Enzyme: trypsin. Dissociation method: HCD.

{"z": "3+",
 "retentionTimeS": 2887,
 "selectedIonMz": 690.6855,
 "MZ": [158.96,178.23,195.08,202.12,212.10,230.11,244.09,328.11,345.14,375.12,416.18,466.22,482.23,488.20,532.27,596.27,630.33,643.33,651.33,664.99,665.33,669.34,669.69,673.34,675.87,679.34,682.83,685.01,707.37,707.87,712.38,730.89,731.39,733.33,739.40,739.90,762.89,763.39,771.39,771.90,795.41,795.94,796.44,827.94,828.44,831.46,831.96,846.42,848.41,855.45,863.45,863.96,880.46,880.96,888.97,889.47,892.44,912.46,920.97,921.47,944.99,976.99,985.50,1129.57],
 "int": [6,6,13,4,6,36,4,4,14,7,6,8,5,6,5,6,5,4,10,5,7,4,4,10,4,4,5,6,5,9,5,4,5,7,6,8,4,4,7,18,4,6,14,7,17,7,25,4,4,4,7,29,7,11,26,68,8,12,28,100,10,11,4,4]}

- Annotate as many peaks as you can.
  {"a2": 202.12, "b2-H2O": 212.10, "b2": 230.11, "b3-NH3": 328.11, "b3": 345.14, "b4": 416.18, "y4": 482.23, "y5-CH4SO": 532.27, "y5": 596.27, "y11 2+": 643.33, "parent-NH3 3+": 685.01, "y12 2+": 707.37, "y6": 733.33, "y13-CH4SO 2+": 739.40, "y13-CH4SO 2+ isotope": 739.90, "y13 2+": 771.39, "y14-CH4SO 2+": 795.94, "y14 2+": 827.94, "y15-CH4SO 2+": 831.46, "y7": 846.42, "y15 2+": 863.45, "y16-CH4SO 2+": 888.97, "y16-NH3 2+": 912.46, "y16 2+": 920.97, "y10": 1129.57}

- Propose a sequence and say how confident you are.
  TQDALQQRPSVLHNTSM(ox)K
Confidence in the match: 0.99

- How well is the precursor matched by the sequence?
  Error in ppm: +1.1 (calculated m/z 690.6847).

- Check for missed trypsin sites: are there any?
  No.

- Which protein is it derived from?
  Nuclear receptor corepressor 2 (Ncor2, Q9WU42), residues 1822 to 1839.

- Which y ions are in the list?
  y4, y5, y6, y7, y10, y11, y12, y13, y14, y15 and y16.